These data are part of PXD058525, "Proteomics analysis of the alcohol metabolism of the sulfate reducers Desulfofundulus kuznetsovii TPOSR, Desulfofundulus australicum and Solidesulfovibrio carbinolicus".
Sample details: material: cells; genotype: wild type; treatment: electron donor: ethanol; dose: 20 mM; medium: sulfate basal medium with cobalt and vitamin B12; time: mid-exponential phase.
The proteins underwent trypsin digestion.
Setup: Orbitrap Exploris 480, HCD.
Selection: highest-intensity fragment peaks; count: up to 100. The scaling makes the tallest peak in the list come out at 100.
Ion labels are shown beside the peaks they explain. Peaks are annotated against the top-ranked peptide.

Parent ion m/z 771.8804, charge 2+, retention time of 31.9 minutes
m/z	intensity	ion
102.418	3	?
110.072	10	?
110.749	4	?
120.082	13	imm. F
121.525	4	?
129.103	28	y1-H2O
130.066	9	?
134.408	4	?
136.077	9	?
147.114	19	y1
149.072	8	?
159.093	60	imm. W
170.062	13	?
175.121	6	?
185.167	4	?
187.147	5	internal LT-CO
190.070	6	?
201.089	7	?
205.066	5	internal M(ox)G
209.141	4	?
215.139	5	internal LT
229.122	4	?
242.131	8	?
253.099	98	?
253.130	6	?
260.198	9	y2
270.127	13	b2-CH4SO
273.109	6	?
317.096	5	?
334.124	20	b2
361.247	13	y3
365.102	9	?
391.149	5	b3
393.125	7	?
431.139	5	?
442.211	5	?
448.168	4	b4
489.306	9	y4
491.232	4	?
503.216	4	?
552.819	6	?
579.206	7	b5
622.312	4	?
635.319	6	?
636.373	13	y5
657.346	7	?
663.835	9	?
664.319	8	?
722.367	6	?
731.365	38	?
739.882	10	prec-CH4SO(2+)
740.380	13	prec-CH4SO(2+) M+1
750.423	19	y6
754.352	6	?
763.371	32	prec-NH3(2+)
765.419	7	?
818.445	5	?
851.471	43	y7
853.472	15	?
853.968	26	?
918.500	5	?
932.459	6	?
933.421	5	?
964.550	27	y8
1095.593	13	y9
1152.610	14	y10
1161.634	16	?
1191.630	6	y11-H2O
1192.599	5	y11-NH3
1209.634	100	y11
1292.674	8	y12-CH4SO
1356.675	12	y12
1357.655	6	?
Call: WM(ox)GGMLTNFQTIK, 99%
Formula: C69H107N17O19S2; Cleavages seen: 12 of 12; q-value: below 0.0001; Source protein: Small ribosomal subunit protein uS2 (rpsB, A0A4P6HGZ6); Order taken from the database: none